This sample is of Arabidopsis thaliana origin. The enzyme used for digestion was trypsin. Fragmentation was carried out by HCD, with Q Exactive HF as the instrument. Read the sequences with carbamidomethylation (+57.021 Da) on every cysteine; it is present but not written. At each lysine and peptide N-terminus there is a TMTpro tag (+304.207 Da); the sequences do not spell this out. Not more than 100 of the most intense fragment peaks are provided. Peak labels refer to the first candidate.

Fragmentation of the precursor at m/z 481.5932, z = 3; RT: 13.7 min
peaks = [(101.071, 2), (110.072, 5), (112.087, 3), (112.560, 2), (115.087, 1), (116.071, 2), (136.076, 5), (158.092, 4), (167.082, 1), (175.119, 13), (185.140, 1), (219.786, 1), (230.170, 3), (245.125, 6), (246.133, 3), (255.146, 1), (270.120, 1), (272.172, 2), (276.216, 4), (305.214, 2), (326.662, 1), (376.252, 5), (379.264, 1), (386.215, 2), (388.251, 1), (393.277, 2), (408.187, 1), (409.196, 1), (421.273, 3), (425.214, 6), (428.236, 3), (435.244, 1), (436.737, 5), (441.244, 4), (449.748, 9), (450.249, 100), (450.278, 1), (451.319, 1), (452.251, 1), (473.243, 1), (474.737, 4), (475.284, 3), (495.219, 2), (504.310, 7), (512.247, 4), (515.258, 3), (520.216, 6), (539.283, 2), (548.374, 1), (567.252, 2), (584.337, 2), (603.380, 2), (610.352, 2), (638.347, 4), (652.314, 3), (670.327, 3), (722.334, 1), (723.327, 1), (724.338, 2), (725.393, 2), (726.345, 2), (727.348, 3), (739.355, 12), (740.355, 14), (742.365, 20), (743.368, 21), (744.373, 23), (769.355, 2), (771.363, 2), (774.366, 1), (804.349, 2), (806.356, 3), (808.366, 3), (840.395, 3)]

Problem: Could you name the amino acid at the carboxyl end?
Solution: Arginine [R].

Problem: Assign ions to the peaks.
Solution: 175.119 -> y1, 739.355 -> y6, 504.310 -> b2, 376.252 -> b1, 110.072 -> imm H, 158.092 -> y1-NH3, 515.258 -> y4, 112.087 -> imm R-NH3, 840.395 -> y7, 652.314 -> y5, 272.172 -> y2, 101.071 -> imm Q, 386.215 -> y3, 305.214 -> cleaved tag, 603.380 -> b3, 255.146 -> y2-NH3, 326.662 -> y5++

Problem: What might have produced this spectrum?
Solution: AQVTSHENPR (prob. 99%)

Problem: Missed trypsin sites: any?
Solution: It has none.

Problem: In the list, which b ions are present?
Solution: b1, b2 and b3.

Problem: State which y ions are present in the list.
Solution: y1, y2, y3, y4, y5, y6 and y7.